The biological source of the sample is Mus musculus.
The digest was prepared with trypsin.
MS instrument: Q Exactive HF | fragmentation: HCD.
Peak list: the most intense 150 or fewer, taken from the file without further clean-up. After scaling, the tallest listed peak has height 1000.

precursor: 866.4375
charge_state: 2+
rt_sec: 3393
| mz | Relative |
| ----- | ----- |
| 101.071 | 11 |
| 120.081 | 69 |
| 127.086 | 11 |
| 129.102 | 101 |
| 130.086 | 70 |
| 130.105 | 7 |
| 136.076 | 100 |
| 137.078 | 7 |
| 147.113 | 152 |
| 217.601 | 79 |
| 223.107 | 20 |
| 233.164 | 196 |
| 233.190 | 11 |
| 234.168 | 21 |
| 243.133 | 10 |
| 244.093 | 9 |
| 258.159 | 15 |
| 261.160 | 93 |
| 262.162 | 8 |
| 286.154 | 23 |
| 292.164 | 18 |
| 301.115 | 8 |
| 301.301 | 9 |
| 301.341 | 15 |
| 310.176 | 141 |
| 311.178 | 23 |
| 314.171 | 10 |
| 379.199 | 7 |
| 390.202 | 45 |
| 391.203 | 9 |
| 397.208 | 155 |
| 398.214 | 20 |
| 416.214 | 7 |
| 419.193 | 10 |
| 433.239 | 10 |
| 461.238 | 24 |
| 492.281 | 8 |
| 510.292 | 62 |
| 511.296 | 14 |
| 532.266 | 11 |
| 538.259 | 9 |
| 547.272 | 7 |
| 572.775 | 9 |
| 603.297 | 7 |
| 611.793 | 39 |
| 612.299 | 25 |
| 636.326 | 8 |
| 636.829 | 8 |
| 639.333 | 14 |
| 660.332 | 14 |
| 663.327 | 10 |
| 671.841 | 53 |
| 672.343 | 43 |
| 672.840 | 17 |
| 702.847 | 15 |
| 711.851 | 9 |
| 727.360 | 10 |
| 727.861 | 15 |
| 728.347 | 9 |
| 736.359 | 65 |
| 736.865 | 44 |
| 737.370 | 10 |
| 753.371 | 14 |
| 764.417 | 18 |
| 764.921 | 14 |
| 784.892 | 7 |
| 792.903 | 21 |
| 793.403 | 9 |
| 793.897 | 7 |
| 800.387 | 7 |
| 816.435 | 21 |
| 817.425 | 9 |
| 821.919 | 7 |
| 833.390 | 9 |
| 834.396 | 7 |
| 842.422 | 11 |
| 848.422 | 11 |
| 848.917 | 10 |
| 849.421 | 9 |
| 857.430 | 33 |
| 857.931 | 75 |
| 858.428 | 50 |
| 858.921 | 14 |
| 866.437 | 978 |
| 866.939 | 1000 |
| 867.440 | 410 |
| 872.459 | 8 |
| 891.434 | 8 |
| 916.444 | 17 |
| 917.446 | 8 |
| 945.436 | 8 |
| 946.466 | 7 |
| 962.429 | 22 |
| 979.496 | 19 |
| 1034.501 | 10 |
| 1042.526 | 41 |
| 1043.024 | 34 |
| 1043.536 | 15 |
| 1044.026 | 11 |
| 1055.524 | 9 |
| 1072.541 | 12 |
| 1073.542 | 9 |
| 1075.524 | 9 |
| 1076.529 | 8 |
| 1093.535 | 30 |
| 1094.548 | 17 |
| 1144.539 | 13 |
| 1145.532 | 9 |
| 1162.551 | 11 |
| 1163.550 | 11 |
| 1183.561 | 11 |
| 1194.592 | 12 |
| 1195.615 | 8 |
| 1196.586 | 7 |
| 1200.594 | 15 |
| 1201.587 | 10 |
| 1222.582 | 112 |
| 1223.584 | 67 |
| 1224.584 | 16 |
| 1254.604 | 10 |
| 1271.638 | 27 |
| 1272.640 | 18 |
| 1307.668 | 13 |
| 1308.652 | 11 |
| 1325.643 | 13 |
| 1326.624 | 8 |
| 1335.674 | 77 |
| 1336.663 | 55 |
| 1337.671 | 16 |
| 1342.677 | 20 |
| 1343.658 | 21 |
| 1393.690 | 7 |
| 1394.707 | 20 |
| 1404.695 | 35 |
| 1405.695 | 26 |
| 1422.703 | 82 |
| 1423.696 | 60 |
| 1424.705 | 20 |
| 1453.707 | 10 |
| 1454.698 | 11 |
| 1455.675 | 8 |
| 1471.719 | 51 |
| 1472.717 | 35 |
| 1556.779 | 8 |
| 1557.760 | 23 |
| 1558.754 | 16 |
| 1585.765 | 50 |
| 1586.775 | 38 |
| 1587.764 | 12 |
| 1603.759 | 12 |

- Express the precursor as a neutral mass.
  By the relation M = (m/z − 1.00728) × 2, M is 1730.860 Da.

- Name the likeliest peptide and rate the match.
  {"FIEAAQRYNELSYK": "confident"}

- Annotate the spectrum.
  * 147.113 = y(1)
* 310.176 = y(2)
* 397.208 = y(3)
* 510.292 = y(4)
* 639.333 = y(5)
* 753.371 = y(6)
* 916.444 = y(7)
* 1072.541 = y(8)
* 1200.594 = y(9)
* 1271.638 = y(10)
* 636.326 = y(10)²⁺
* 1342.677 = y(11)
* 671.841 = y(11)²⁺
* 1471.719 = y(12)
* 736.359 = y(12)²⁺
* 792.903 = y(13)²⁺
* 261.160 = b(2)
* 390.202 = b(3)
* 461.238 = b(4)
* 660.332 = b(6)
* 816.435 = b(7)
* 979.496 = b(8)
* 1093.535 = b(9)
* 547.272 = b(9)²⁺
* 1222.582 = b(10)
* 611.793 = b(10)²⁺
* 1335.674 = b(11)
* 1422.703 = b(12)
* 711.851 = b(12)²⁺
* 1585.765 = b(13)
* 129.102 = y(1)-H2O
* 130.086 = y(1)-NH3
* 292.164 = y(2)-H2O
* 379.199 = y(3)-H2O
* 492.281 = y(4)-H2O
* 1055.524 = y(8)-NH3
* 1183.561 = y(9)-NH3
* 1254.604 = y(10)-NH3
* 1325.643 = y(11)-NH3
* 663.327 = y(11)-NH3²⁺
* 1453.707 = y(12)-H2O
* 1454.698 = y(12)-NH3
* 727.360 = y(12)-H2O²⁺
* 1075.524 = b(9)-H2O
* 1404.695 = b(12)-H2O
* 702.847 = b(12)-H2O²⁺
* 233.164 = a(2)
* 1194.592 = a(10)
* 1307.668 = a(11)
* 1394.707 = a(12)
* 1557.760 = a(13)
* 857.430 = prec-H2O²⁺
* 857.931 = prec-NH3²⁺
* 866.437 = prec²⁺
* 243.133 = IE internal
* 244.093 = NE internal
* 314.171 = IEA internal
* 101.071 = imm Q
* 120.081 = imm F
* 136.076 = imm Y
* 130.105 = y(1)-H2O iso1
* 137.078 = imm Y iso1
* 234.168 = a(2) iso1
* 262.162 = b(2) iso1
* 311.178 = y(2) iso1
* 391.203 = b(3) iso1
* 398.214 = y(3) iso1
* 511.296 = y(4) iso1
* 612.299 = b(10)²⁺ iso1
* 636.829 = y(10)²⁺ iso1
* 672.343 = y(11)²⁺ iso1
* 672.840 = y(11)²⁺ iso2
* 727.861 = y(12)-H2O²⁺ iso1
* 736.865 = y(12)²⁺ iso1
* 737.370 = y(12)²⁺ iso2
* 793.403 = y(13)²⁺ iso1
* 858.428 = prec-NH3²⁺ iso1
* 866.939 = prec²⁺ iso1
* 867.440 = prec²⁺ iso2
* 917.446 = y(7) iso1
* 1073.542 = y(8) iso1
* 1076.529 = b(9)-H2O iso1
* 1094.548 = b(9) iso1
* 1201.587 = y(9) iso1
* 1223.584 = b(10) iso1
* 1224.584 = b(10) iso2
* 1272.640 = y(10) iso1
* 1405.695 = b(12)-H2O iso1
* 1423.696 = b(12) iso1
* 1424.705 = b(12) iso2
* 1472.717 = y(12) iso1
* 1558.754 = a(13) iso1
* 1586.775 = b(13) iso1